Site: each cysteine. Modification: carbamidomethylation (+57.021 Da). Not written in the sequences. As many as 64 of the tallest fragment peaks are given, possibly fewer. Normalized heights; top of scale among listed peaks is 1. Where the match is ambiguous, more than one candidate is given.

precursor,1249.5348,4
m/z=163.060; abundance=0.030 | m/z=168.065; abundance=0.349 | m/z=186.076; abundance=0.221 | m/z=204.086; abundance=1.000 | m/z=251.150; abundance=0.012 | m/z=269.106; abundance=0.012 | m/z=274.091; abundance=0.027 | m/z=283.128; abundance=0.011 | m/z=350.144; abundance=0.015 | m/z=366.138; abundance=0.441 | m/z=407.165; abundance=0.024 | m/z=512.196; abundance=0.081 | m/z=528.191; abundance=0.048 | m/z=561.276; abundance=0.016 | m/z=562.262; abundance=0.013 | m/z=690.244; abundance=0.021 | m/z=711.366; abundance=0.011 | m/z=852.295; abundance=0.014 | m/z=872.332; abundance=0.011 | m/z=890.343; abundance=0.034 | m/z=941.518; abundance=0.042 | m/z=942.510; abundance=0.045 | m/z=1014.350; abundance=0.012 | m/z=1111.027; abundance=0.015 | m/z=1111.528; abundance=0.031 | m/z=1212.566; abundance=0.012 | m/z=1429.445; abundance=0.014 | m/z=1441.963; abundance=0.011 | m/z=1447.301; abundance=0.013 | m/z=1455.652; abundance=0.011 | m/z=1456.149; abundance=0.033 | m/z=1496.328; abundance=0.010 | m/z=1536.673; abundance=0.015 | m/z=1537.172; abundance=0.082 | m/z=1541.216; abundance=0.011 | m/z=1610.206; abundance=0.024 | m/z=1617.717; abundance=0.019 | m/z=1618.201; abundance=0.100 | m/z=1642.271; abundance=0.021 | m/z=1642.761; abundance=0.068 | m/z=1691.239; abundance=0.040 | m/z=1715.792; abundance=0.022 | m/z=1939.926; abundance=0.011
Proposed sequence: not identified
Precursor neutral mass: 4994.110 Da

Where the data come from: Proteolytic enzyme: trypsin. Tandem mass spectra were obtained by HCD.